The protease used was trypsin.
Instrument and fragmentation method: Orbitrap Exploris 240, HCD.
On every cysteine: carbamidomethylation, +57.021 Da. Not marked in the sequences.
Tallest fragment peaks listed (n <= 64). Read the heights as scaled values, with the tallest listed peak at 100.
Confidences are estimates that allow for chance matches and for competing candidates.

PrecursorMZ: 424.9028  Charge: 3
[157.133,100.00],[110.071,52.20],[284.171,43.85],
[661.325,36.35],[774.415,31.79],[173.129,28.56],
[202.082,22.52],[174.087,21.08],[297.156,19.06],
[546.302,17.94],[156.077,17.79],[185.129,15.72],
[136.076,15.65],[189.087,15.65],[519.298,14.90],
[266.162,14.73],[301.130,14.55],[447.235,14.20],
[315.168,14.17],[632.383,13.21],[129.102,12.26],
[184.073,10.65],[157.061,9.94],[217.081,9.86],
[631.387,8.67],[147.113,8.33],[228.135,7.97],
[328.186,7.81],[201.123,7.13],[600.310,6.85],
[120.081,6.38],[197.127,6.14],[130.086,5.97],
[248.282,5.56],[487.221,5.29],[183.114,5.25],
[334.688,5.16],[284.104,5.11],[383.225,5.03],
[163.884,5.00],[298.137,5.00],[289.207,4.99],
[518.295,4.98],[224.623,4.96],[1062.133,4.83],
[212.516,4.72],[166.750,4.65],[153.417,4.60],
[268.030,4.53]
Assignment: ALNSIIDVYHK [99%]
PTMs: none | Share of listed intensity explained: 74% | Cleavages seen: 7 of 10 | Observed mass: 1271.687 Da
Fragment matches: imm. H at 110.07, y1-H2O at 129.10, y1-NH3 at 130.09, imm. Y at 136.08, y1 at 147.11, a2 at 157.13, internal-SI-CO at 173.13, internal-NS-CO at 174.09, internal-SI-H2O at 183.11, internal-NS-H2O at 184.07, b2 at 185.13, internal-SI at 201.12, internal-NS at 202.08, internal-LN at 228.14, y2-H2O at 266.16, y2 at 284.17, internal-LNS-H2O at 297.16, internal-YH at 301.13, internal-LNS at 315.17, internal-IDV at 328.19, y3 at 447.24, y4 at 546.30, y5 at 661.33, y6 at 774.42